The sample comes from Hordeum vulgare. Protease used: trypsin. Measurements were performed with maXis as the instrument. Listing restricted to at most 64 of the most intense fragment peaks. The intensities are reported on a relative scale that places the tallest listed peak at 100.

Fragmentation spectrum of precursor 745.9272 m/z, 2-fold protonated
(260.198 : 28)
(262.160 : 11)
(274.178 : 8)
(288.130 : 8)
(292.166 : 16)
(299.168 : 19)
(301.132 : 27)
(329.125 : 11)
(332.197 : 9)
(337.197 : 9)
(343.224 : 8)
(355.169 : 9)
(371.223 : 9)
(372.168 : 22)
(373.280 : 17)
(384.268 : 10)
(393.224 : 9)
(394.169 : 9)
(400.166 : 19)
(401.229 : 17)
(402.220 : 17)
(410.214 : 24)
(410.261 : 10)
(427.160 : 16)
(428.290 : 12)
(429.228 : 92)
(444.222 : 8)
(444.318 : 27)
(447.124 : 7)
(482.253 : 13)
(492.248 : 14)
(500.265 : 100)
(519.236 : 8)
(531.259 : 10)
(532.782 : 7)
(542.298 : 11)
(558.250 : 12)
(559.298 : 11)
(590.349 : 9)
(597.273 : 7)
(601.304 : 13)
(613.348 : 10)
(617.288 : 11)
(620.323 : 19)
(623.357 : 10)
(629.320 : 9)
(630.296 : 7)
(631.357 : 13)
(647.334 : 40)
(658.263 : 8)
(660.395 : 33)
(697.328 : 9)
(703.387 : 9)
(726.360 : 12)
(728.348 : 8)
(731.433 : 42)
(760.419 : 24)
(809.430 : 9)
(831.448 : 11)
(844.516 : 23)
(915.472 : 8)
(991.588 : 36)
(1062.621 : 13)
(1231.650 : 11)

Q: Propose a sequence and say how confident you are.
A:
  KYHAFLASEAIIK [0.99]

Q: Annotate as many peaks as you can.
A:
m/z 260.198: y2
m/z 292.166: b2
m/z 301.132: internal-YH
m/z 332.197: internal-AFL
m/z 372.168: internal-YHA
m/z 373.280: y3
m/z 401.229: a3
m/z 429.228: b3
m/z 444.318: y4
m/z 482.253: b4-H2O
m/z 500.265: b4
m/z 519.236: internal-YHAF
m/z 629.320: b5-H2O
m/z 630.296: b5-NH3
m/z 647.334: b5
m/z 660.395: y6
m/z 731.433: y7
m/z 760.419: b6
m/z 831.448: b7
m/z 844.516: y8
m/z 991.588: y9
m/z 1062.621: y10
m/z 1231.650: b11

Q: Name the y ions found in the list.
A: y2, y3, y4, y6, y7, y8, y9 and y10.

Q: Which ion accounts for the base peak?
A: That peak, m/z 500.265, is b4: the first 4 residues (KYHA), charge 1+.

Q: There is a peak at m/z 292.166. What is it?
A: The ion b2 gives the peak at m/z 292.166; it corresponds to the first 2 residues (KY), charge 1+.